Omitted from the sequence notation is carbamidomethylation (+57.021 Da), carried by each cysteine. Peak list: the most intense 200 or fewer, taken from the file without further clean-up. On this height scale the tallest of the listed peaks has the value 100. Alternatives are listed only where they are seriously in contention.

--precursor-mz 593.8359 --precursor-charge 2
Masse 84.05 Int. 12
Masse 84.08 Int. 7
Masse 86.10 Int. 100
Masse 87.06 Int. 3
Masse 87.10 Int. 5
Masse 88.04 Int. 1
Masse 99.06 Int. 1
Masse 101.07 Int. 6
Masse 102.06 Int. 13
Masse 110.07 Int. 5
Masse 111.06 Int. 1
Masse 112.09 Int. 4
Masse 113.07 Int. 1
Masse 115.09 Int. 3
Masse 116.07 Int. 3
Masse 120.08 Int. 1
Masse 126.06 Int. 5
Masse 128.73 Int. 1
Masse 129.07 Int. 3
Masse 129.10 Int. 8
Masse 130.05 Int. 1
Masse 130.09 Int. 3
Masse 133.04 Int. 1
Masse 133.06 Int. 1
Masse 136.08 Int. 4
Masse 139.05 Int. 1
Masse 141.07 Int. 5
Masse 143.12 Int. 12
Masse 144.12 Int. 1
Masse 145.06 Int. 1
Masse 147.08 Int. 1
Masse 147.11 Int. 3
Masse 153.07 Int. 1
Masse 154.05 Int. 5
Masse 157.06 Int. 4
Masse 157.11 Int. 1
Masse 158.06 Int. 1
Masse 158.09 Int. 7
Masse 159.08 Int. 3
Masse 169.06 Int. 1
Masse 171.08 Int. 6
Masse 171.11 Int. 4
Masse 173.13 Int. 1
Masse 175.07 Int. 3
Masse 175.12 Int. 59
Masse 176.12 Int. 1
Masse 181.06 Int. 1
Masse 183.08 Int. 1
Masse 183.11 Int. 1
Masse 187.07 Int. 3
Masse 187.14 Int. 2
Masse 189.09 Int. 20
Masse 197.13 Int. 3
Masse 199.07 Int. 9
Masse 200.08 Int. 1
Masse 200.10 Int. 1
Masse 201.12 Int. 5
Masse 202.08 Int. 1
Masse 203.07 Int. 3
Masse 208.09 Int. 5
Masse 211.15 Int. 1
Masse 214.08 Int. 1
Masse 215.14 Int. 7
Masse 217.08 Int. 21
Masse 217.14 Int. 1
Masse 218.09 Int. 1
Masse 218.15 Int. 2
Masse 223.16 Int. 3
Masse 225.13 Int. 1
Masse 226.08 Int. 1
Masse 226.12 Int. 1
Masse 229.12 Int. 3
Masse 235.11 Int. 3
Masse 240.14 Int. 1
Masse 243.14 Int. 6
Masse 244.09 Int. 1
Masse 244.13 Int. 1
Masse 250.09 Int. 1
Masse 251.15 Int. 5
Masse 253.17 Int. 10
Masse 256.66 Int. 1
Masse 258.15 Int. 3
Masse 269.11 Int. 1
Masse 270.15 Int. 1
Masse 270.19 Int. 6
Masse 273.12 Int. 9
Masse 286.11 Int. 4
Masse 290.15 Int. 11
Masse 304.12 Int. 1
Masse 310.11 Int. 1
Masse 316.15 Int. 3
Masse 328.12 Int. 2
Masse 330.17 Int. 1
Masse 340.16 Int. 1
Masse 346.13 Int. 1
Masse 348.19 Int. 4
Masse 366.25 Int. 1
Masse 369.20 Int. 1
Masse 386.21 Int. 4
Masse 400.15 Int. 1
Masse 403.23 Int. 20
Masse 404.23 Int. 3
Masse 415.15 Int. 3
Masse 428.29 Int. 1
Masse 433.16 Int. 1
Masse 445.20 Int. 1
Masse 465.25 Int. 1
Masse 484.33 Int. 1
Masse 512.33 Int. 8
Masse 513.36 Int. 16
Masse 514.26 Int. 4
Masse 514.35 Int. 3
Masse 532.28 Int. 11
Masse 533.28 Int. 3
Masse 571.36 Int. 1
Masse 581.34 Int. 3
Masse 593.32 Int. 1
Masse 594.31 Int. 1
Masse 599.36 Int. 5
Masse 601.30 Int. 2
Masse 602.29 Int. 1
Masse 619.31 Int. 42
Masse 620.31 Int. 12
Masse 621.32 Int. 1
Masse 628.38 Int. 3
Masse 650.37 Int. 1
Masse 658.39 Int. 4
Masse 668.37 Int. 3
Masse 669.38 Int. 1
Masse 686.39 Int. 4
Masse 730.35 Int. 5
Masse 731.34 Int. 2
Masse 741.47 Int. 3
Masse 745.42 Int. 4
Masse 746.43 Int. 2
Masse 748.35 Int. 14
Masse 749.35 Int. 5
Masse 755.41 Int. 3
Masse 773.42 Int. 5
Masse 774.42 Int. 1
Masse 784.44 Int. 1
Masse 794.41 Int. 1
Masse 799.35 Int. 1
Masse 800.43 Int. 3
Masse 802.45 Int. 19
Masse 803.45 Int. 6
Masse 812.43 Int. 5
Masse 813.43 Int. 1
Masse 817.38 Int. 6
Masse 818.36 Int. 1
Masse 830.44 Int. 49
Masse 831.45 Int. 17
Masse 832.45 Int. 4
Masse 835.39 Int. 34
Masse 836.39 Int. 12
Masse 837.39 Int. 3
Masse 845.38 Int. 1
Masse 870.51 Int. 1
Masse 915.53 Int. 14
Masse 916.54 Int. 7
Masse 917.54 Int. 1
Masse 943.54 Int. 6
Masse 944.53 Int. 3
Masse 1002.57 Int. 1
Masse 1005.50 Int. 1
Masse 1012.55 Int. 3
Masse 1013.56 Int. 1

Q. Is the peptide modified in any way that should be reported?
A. Yes; deamidation on N9.

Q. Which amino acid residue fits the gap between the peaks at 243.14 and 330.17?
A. Observed 87.03, residue mass 87.03, matched to serine (S).

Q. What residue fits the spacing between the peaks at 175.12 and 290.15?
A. The distance between the peaks is 115.03, which fits the residue mass of asparagine (N) with deamidation, 115.03.

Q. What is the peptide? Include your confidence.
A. IESLDLIIN[+0.9840]R (almost certain, 99%)

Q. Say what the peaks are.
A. 86.10 is imm(L/I), 175.12 is y(1), 403.23 is y(3), 102.06 is imm(E), 84.05 is imm(E-H2O), 290.15 is y(2), 273.12 is y(2)-NH3, 215.14 is a(2), 158.09 is y(1)-NH3, 243.14 is b(2), 87.10 is imm(L/I) isotope, 386.21 is y(3)-NH3, 112.09 is imm(R-NH3), 404.23 is y(3) isotope, 316.15 is SLD internal, 1012.55 is b(9), 176.12 is y(1) isotope, 445.20 is ESLD internal, 330.17 is b(3), 88.04 is imm(D), 1013.56 is b(9) isotope, 784.44 is b(7), 225.13 is b(2)-H2O, 157.11 is y(1)-H2O

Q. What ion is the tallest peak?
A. Identity of m/z 86.10: imm(L/I) - the immonium ion of leucine or isoleucine.

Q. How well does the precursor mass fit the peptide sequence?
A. The error is -2.7 ppm relative to the theoretical m/z of 593.8375.